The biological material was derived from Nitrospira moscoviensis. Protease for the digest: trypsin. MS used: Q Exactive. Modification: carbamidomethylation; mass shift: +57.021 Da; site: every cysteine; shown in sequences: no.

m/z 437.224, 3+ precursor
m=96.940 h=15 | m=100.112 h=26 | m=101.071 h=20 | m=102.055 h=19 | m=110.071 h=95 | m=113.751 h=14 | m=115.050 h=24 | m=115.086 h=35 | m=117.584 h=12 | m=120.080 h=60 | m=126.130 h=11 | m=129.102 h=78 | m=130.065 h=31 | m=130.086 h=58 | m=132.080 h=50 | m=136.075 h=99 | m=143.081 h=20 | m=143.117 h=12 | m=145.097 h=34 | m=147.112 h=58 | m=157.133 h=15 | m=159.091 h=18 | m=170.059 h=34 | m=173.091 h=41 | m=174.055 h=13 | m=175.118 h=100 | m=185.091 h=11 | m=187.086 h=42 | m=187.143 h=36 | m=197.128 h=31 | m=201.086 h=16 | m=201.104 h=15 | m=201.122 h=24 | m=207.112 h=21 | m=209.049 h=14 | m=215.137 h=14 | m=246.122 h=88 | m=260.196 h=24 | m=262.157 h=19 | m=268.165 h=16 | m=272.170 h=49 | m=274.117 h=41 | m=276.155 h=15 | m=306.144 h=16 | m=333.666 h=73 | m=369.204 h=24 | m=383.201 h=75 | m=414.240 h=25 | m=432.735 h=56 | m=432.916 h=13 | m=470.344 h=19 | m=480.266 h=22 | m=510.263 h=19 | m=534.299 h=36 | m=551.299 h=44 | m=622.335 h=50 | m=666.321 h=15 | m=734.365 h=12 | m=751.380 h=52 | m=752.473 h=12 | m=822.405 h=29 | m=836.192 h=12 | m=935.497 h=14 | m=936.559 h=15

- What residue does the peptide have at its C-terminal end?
  Arginine [R].

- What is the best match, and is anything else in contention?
  SWLTAEAAAHPR [0.99]

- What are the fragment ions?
  * 102.055 = imm. E
* 110.071 = imm. H
* 159.091 = imm. W
* 175.118 = y1
* 246.122 = a2
* 272.170 = y2
* 274.117 = b2
* 276.155 = y5++
* 480.266 = y4
* 510.263 = y10-NH3++
* 551.299 = y5
* 622.335 = y6
* 751.380 = y7